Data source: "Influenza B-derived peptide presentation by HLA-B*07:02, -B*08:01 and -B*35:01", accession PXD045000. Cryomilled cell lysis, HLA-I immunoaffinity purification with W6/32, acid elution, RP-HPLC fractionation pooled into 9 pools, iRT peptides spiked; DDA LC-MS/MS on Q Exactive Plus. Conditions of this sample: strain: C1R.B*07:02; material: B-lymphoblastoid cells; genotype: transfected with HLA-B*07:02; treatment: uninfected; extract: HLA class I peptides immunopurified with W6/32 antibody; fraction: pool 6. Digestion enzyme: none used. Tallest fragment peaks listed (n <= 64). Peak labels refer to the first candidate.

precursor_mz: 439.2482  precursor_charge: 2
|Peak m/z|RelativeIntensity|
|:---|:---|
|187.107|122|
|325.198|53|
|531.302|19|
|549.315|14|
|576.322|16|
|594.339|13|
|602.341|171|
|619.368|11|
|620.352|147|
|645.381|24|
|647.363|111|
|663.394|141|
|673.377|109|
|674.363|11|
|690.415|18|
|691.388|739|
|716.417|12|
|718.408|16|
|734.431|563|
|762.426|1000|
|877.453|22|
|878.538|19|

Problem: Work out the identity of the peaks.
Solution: 187.107 = y(2) +AP, 325.198 = b(3) +APR, 620.352 = b(6) +PPT, 691.388 = b(7) +A, 762.426 = b(8) +A, 602.341 = b(6)-H2O, 673.377 = b(7)-H2O, 674.363 = b(7)-NH3, 663.394 = a(7), 734.431 = a(8), 549.315 = int. PRPPT

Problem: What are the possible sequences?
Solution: APRPPTAAP [90%]; or AHLQVAAAP [10%]

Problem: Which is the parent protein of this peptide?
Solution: Zinc finger protein 90 homolog (ZFP90, Q8TF47), residues 2 to 10.

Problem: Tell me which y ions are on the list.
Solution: y2.

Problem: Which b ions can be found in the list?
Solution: b3, b6, b7 and b8.